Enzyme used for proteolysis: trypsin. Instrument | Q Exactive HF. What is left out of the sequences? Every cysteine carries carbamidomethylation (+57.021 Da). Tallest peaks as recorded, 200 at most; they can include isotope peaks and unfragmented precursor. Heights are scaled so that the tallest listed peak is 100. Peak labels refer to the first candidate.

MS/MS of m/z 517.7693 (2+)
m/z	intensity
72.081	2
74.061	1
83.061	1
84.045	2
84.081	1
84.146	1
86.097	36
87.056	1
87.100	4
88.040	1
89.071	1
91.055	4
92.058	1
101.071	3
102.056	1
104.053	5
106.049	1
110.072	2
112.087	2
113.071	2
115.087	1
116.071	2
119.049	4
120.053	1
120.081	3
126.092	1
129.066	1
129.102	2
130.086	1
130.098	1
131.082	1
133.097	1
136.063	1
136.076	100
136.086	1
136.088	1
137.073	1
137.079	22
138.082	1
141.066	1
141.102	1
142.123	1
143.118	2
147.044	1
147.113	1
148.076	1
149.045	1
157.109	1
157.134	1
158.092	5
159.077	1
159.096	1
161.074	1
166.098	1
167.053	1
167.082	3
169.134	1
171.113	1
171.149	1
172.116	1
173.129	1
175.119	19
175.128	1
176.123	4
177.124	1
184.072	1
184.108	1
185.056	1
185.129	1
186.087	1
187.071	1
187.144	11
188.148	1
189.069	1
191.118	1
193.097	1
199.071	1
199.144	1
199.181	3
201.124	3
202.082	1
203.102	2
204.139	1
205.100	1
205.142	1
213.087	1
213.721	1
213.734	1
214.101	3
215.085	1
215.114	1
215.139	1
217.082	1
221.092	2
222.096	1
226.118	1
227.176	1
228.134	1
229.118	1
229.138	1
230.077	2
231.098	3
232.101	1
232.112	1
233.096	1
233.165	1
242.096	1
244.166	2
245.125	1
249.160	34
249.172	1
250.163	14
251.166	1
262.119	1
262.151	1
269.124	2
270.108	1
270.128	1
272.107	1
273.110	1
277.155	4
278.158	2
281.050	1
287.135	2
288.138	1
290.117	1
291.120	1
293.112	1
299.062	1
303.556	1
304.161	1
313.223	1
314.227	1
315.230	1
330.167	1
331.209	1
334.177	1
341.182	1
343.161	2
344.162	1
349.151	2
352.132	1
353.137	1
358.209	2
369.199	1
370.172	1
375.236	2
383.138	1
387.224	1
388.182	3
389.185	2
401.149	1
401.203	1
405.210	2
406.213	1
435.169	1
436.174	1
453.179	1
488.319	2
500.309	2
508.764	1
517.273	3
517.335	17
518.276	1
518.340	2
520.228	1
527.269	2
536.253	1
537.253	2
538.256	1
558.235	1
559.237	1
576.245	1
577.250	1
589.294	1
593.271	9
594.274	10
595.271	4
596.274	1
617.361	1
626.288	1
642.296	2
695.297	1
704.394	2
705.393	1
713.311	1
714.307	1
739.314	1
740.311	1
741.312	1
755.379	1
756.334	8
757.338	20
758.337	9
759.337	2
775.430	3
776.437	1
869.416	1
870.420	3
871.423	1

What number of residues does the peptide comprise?
It has 9 residues.

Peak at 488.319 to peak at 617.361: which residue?
With a residue mass of 129.043, glutamate (E) matches the gap of 129.042.

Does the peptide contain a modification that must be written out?
Nope.

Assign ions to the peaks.
175.119 y1+ +R, 262.151 y2+ +S, 375.236 y3+ +L, 488.319 y4+ +I, 617.361 y5+ +E, 704.394 y6+ +S, 775.430 y7+ +A, 157.109 y1-H2O+, 158.092 y1-NH3+, 245.125 y2-NH3+, 358.209 y3-NH3+, 242.096 b2-H2O+, 401.149 b4-NH3+, 642.296 b6-H2O+, 755.379 b7-H2O+, 101.071 a1+, 232.112 a2+, 508.764 precursor-H2O++, 272.107 int(MAS-H2O), 290.117 int(MAS), 330.167 int(SEI), 401.203 int(ASEI), 84.045 immonium E-H2O, 86.097 immonium L/I, 102.056 immonium E, 104.053 immonium M, 112.087 immonium R-NH3, 87.100 immonium L/I 13C, 159.096 y1-NH3+ 13C, 176.123 y1+ 13C, 177.124 y1+ 13C2, 273.110 int(MAS-H2O) 13C, 291.120 int(MAS) 13C, 705.393 y6+ 13C, 776.437 y7+ 13C

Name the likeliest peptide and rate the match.
1) QMASEILSR (prob. 99%)
Probably co-isolated: YLYGMTER (2+), giving 277.155 b2+, 304.161 y2+, 405.210 y3+, 536.253 y4+, 593.271 y5+, 756.334 y6+, 869.416 y7+